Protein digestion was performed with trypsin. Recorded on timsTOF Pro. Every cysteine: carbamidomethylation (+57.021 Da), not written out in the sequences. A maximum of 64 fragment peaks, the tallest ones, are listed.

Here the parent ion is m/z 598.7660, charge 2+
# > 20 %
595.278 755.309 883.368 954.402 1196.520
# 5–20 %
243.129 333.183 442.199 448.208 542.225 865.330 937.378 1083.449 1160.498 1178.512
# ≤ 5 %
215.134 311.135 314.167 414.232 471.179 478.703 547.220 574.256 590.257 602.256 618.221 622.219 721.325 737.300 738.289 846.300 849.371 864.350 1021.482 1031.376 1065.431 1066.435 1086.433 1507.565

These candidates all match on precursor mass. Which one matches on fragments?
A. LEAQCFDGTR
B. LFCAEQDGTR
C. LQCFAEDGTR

A = LEAQCFDGTR. b and y ions that find a matching peak: 11 for A, 5 for B and 5 for C.

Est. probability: 99%
Labelled peaks: 954.402 [y8+] | 1196.520 [precursor+] | 755.309 [y6+] | 883.368 [y7+] | 595.278 [y5+] | 1083.449 [y9+] | 937.378 [y8-NH3+] | 448.208 [y4+] | 243.129 [b2+] | 333.183 [y3+] | 542.225 [y9++] | 1066.435 [y9-H2O+ isotope] | 1065.431 [y9-H2O+] | 738.289 [y6-NH3+] | 602.256 [b5+] | 314.167 [b3+] | 864.350 [b7+] | 215.134 [a2+] | 590.257 [precursor-NH3++] | 737.300 [y6-H2O+]